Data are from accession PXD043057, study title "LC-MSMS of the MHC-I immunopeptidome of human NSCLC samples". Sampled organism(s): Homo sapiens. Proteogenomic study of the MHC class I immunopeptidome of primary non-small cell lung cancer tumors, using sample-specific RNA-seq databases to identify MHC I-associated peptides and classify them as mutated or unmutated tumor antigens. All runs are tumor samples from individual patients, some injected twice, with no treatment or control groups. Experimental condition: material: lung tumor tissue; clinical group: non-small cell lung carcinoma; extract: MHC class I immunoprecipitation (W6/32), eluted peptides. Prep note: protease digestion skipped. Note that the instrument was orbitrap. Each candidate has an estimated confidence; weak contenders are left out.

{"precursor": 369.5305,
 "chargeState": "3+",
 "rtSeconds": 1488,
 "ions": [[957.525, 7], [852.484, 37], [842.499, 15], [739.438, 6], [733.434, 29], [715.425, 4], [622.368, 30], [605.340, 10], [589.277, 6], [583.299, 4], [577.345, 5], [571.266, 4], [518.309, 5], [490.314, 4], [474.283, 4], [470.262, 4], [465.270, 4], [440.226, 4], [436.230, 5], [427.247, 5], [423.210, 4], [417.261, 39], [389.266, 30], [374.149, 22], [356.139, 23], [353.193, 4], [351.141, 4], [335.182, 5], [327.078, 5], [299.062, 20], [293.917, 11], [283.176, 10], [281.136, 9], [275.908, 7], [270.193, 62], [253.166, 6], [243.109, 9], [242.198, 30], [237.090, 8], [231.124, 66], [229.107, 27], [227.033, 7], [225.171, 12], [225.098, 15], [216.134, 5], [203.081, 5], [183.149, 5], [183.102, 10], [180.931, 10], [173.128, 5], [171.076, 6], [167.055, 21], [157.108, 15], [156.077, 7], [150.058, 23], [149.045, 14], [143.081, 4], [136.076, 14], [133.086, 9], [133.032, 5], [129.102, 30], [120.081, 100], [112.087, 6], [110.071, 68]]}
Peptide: RLFTSKHSM
ID confidence: very strong
Precursor error: -0.5 ppm; Explained intensity: 58%; Backbone bonds with an ion: 7 of 8; Source protein: Zinc finger protein ZXDC (ZXDC, Q2QGD7); Protein's organism: Homo sapiens; Measured neutral mass: 1105.570 Da; Order not fixed by the main ion series: R1-L2
Annotated peaks: immonium H 110.07 | immonium R-NH3 112.09 | immonium F 120.08 | y1+ 150.06 | SK internal 216.13 | HS internal 225.10 | y2+ 237.09 | a2+ 242.20 | y4-NH3++ 243.11 | b2-NH3+ 253.17 | b2+ 270.19 | SKH-H2O internal 335.18 | SKH internal 353.19 | y3-H2O+ 356.14 | y3+ 374.15 | a3+ 389.27 | b3+ 417.26 | SKHS internal 440.23 | b8-H2O++ 470.26 | a4+ 490.31 | b4+ 518.31 | y5-H2O+ 571.27 | a5+ 577.35 | y5+ 589.28 | b5+ 605.34 | b6-H2O+ 715.43 | b6+ 733.43 | b7-H2O+ 852.48 | b8+ 957.53